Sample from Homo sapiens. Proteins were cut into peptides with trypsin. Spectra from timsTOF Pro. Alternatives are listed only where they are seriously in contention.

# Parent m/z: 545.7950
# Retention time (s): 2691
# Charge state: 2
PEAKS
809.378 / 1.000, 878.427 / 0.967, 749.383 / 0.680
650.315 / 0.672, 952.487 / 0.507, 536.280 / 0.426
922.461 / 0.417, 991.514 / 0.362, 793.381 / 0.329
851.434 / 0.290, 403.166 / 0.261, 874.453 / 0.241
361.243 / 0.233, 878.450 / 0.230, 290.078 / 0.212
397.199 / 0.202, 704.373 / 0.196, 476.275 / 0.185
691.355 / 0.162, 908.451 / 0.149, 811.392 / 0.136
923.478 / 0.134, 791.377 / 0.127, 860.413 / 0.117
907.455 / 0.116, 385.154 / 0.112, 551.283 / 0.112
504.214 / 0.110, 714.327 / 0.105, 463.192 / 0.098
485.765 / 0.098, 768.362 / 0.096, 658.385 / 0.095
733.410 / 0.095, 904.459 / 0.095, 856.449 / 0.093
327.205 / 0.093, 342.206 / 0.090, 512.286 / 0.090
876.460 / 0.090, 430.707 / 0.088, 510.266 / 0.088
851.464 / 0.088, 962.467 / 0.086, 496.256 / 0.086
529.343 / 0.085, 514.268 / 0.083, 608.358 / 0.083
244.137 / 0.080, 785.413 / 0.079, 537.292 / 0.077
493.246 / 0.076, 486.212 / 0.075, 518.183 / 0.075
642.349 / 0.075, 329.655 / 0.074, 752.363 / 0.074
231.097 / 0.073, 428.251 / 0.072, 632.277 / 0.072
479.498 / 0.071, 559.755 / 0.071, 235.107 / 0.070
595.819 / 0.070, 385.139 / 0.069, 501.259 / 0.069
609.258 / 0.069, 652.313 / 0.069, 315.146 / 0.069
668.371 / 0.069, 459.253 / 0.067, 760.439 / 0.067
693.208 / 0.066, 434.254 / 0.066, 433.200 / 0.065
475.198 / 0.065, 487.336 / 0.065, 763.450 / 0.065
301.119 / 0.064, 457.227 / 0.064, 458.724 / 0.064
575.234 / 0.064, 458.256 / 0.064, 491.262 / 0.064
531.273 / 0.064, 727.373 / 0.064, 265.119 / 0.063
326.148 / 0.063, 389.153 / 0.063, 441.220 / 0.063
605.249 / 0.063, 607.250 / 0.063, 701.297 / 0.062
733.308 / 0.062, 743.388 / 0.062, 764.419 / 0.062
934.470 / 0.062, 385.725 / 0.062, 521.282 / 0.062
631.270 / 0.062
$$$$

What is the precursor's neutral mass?
A neutral mass of 1089.575 Da follows from (m/z − 1.00728) × 2.

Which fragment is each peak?
- 361.243: y3 +LTK
- 476.275: y4 +D
- 650.315: y5 +C[Propionamide]
- 749.383: y6 +V
- 878.427: y7 +E
- 991.514: y8 +I
- 496.256: y8^2
- 342.206: b3 +VIE
- 458.256: y4-H2O
- 459.253: y4-NH3
- 860.413: y7-H2O
- 430.707: y7-H2O^2
- 385.154: int EVC[Propionamide]-H2O
- 403.166: int EVC[Propionamide]
- 504.214: int C[Propionamide]DLT

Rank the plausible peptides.
VIEVC[Propionamide]DLTK
Estimated confidence: confident

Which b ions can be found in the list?
b3.

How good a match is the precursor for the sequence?
The calculated value is m/z 545.7943, and the resulting error is +1.3 ppm.

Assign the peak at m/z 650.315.
The m/z 650.315 peak is y5, meaning the last 5 residues (CDLTK), charge 1+.